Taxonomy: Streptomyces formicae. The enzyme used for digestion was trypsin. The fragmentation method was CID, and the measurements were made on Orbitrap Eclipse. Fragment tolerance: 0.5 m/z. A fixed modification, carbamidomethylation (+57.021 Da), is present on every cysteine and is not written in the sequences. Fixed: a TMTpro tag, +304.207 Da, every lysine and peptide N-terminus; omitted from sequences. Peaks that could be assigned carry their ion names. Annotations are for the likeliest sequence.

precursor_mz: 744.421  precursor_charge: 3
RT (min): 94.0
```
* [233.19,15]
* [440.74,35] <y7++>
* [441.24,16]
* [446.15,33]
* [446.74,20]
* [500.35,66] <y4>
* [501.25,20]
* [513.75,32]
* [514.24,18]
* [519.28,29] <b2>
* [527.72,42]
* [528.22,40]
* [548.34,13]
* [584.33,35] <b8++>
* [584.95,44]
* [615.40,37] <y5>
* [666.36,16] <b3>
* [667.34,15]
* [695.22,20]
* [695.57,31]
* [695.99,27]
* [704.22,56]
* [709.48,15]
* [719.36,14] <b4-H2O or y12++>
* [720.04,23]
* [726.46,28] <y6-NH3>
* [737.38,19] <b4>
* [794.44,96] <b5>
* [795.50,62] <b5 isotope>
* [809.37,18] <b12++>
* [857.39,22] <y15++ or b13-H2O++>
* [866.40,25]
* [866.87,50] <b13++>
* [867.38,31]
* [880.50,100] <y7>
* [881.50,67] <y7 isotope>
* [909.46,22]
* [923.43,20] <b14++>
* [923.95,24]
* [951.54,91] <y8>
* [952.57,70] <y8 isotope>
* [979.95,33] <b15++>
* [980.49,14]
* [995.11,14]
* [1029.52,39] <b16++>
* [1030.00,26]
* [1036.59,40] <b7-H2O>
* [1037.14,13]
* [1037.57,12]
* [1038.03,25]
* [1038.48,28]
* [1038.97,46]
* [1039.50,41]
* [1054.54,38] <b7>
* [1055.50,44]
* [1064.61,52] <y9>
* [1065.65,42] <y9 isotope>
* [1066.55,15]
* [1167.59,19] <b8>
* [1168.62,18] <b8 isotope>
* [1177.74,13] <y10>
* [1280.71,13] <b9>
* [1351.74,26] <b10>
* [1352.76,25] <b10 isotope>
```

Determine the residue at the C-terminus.
R, arginine.

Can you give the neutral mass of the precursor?
The neutral mass is 2230.241 Da, from (m/z − 1.00728) × 3.

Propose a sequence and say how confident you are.
VDFAGPYLLAHQDLLVR 99%

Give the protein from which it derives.
Glutamate-binding protein of ABC transporter system (KY5_5909c, A0A291QHD0), residues 116 to 132.

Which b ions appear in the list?
b2, b3, b4, b5, b7, b8, b9, b10, b12, b13, b14, b15 and b16.

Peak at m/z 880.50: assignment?
The signal at m/z 880.50 corresponds to y7, namely the last 7 residues (HQDLLVR), charge 1+.

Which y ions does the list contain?
y4, y5, y7, y8, y9 and y10.